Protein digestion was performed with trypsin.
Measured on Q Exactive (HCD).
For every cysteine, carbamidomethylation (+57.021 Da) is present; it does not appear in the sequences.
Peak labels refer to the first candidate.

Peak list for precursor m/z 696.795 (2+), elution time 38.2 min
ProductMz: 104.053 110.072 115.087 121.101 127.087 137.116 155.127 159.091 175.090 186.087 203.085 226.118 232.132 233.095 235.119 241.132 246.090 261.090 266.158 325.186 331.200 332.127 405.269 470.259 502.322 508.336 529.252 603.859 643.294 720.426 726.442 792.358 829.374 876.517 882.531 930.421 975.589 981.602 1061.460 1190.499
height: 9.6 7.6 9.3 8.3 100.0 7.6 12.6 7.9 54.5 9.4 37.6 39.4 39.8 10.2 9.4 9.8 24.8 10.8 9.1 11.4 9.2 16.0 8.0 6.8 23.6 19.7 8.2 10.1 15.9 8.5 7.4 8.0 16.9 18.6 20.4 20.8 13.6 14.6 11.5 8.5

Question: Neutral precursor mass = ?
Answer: 1391.575 Da; that is (m/z − 1.00728) times 2.

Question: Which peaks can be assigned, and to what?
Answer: 155.127 is y1+, 529.252 is y4+, 643.294 is y5+, 829.374 is y6+, 930.421 is y7+, 1061.460 is y8+, 1190.499 is y9+, 203.085 is b2+, 332.127 is b3+, 137.116 is y1-H2O+, 266.158 is y2-H2O+, 175.090 is a2+, 104.053 is imm(M), 159.091 is imm(W)

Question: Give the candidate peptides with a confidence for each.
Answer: AMEMTWNNMEK[Label:13C(6)15N(2)]
Chance of being right: 99%
Close rivals: -

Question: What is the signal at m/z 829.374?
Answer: The m/z 829.374 peak is y6+, meaning the last 6 residues (WNNMEK), charge 1+.

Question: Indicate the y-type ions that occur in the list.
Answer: y1, y4, y5, y6, y7, y8 and y9.

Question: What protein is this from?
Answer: Nucleolar transcription factor 1 (UBTF, P17480), residues 514 to 524.

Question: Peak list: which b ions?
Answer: b2 and b3.